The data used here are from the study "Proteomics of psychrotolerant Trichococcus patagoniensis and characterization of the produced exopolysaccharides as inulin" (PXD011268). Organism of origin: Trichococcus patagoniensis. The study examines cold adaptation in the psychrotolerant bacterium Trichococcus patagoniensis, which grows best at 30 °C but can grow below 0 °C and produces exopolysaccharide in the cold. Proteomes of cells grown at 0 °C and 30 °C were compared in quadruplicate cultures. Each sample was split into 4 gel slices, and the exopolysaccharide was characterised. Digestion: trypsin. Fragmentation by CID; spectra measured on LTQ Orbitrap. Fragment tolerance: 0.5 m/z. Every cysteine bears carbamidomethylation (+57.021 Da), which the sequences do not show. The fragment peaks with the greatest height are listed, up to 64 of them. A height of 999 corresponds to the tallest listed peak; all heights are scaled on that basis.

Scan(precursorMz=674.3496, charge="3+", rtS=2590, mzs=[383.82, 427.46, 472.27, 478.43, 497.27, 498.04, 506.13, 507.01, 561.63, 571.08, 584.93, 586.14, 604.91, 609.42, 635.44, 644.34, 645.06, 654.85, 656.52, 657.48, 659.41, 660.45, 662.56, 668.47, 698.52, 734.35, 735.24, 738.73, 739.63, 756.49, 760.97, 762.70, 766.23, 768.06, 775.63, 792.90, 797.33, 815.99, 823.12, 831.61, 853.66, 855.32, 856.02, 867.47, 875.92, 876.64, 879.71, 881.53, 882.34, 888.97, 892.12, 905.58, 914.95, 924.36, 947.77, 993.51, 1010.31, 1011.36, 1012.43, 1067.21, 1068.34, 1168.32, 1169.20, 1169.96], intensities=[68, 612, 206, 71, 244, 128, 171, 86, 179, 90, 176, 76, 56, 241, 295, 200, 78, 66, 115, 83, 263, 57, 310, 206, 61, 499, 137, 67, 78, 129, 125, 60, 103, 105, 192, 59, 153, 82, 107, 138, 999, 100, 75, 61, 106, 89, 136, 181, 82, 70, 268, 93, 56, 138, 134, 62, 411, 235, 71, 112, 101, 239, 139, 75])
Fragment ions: 609.42 y5, 756.49 y6, 853.66 y7, 427.46 y7^2, 571.08 y10^2, 644.34 y11^2, 876.64 y15^2, 734.35 b6, 881.53 b7, 1010.31 b8, 924.36 b16^2, 867.47 y15-H2O^2, 823.12 b14-H2O^2, 914.95 b16-H2O^2, 472.27 y4 or b4, 506.13 b8^2 or y9^2, 584.93 b10^2 or y15^3, 775.63 y13^2 or b13^2, 668.47 precursor-H2O^3, 735.24 b6+i, 882.34 b7+i, 1011.36 b8+i
Rank 1: IRDSFDFEGTPFHLIAR
Confidence: 0.99
Mass error: +5.1 ppm; Intensity explained: 51%; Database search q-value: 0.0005; Source protein: GTPase Der (der, A0A2T5ILJ8); Location: 418-434; Residues whose order the peaks leave open: I1-R2, D3-D6, G9-T10, H13-A16